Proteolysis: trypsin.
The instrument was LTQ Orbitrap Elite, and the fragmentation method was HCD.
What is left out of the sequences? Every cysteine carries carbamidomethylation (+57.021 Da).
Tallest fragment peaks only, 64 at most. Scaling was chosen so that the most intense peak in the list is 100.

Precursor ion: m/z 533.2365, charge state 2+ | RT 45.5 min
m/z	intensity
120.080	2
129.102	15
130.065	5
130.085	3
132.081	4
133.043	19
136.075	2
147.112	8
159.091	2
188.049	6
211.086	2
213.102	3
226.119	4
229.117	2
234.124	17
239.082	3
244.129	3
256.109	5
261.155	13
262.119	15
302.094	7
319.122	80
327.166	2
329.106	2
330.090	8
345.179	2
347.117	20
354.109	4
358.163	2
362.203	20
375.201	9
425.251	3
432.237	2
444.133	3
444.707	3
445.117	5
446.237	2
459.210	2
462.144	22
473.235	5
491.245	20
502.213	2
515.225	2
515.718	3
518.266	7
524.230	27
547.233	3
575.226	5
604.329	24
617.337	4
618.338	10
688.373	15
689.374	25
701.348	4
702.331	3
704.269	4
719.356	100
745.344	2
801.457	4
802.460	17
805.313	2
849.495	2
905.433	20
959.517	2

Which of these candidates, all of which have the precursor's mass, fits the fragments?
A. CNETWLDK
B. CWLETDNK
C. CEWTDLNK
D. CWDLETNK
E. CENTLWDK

The peptide is CWDLETNK (D). b and y ions matched to peaks: 2 for A, 6 for B, 4 for C, 12 for D and 2 for E.

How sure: almost certain, 99%
Peak assignments:
mz,ion
129.10,y1-H2O
130.09,y1-NH3
133.04,a1
147.11,y1
159.09,Imm-W
229.12,int DL
244.13,y2-NH3
261.16,y2
319.12,a2
329.11,b2-H2O
345.18,y3-NH3
347.12,b2
358.16,int DLE
362.20,y3
444.13,b3-H2O
444.71,y7-NH3²⁺
459.21,int DLET
462.14,b3
473.24,y4-H2O
491.25,y4
524.23,precursor-H2O²⁺
547.23,a4
575.23,b4
604.33,y5
701.35,y6-H2O
702.33,y6-NH3
704.27,b5
719.36,y6
805.31,b6
905.43,y7